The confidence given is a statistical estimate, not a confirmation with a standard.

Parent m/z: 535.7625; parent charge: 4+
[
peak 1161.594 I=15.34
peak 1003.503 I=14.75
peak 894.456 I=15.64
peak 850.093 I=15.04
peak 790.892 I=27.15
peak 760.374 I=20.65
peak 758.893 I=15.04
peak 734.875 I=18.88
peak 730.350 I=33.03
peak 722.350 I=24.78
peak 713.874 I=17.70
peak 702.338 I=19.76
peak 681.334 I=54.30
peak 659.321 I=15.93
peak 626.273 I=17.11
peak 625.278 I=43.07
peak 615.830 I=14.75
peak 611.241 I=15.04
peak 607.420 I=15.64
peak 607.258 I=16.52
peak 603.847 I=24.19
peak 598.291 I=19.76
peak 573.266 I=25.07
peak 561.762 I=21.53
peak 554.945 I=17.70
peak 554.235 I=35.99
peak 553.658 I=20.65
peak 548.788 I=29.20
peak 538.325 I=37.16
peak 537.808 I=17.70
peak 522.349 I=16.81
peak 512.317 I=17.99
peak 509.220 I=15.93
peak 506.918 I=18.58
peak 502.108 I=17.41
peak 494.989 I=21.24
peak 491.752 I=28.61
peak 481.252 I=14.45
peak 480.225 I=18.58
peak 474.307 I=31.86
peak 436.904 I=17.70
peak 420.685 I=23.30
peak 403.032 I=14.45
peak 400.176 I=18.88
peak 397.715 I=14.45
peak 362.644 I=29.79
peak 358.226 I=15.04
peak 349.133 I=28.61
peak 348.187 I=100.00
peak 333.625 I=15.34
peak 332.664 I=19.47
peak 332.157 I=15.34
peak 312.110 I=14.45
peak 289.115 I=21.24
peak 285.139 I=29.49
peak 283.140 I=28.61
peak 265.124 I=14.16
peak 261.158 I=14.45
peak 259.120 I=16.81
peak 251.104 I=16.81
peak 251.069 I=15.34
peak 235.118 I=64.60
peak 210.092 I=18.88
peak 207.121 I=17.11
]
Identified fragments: 261.158 -> y2 +NK; 348.187 -> y3 +S; 681.334 -> y5 +FW; 235.118 -> b2 +PH; 554.235 -> b5 +FGD; 625.278 -> b6 +A; 730.350 -> b13++; 598.291 -> b15+++ +FW; 259.120 -> y4-NH3++; 607.258 -> b6-H2O; 207.121 -> a2
Match: PHFGDALSRIYSDFWSNK
Confidence in the match: 0.80
Precursor neutral mass: 2139.021 Da

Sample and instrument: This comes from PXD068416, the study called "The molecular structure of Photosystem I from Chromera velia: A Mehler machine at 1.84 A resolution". Organism of origin: Chromera velia. The sample: extract: in-gel tryptic digest. Digestion of the proteins employed trypsin. Instrument for these spectra: timsTOF SCP.